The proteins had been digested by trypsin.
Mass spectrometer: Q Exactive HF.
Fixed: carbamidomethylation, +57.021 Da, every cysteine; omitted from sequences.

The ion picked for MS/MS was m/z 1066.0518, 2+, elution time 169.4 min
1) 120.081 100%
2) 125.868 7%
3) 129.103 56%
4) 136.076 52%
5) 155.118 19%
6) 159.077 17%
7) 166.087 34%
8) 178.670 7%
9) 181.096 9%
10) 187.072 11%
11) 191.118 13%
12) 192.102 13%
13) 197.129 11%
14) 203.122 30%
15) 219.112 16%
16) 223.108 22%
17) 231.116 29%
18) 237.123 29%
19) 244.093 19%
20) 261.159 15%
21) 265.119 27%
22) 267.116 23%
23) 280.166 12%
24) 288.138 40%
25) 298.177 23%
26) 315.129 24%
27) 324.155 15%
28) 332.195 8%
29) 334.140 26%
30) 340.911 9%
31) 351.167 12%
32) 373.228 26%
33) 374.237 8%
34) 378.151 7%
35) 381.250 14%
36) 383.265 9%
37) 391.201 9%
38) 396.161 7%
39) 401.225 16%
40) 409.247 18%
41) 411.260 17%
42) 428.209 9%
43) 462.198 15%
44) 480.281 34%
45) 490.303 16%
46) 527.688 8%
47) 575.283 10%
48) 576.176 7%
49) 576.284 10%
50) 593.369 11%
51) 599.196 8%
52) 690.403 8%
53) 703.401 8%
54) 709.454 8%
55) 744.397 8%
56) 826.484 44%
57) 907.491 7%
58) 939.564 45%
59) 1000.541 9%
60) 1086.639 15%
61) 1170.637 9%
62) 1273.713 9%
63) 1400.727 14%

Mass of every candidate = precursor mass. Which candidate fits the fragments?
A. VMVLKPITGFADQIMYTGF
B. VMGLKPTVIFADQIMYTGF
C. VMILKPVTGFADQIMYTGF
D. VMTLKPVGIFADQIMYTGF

Option B. Matched fragment ions of the b and y series: 6 for A, 9 for B, 6 for C and 7 for D.

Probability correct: 99%
Labelled peaks: 166.087 y1; 223.108 y2; 324.155 y3; 231.116 b2; 288.138 b3; 401.225 b4; 826.484 b8; 939.564 b9; 1086.639 b10; 203.122 a2; 373.228 a4; 280.166 internal-PTV-H2O; 298.177 internal-PTV; 315.129 internal-ADQ; 332.195 internal-IFA; 334.140 internal-FAD; 378.151 internal-MYT-H2O; 396.161 internal-MYT; 411.260 internal-PTVI; 462.198 internal-FADQ; 120.081 imm F; 136.076 imm Y